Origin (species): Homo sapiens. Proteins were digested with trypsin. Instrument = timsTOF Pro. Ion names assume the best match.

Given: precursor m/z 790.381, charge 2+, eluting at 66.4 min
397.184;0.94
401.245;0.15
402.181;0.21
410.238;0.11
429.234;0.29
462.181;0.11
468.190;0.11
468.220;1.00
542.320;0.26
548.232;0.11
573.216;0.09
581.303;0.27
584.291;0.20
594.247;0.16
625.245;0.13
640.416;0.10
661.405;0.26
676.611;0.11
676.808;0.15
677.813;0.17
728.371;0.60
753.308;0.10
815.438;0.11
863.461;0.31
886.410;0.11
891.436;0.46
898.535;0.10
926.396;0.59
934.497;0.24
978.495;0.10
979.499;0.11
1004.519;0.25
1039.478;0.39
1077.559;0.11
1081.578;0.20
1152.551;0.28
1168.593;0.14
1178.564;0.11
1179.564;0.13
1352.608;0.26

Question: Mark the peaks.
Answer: 397.184 y4; 468.220 y5 +A; 581.303 y6 +I; 728.371 y7 +F; 891.436 y8 +Y; 1004.519 y9 +L; 1178.564 y10 +C[Propionamide]; 1352.608 y11 +C[Propionamide]; 676.808 y11 2+; 402.181 b3 +VQC[Propionamide]; 462.181 int. C[Propionamide]C[Propionamide]L; 625.245 int. C[Propionamide]C[Propionamide]LY; 1179.564 y10 13C

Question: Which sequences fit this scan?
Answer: VQC[Propionamide]C[Propionamide]LYFIAPSGH
Estimated confidence: 99%
Next best: -

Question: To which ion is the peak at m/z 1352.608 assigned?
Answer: The peak at m/z 1352.608 is assigned to y11, which represents the last 11 residues (CCLYFIAPSGH), charge 1+.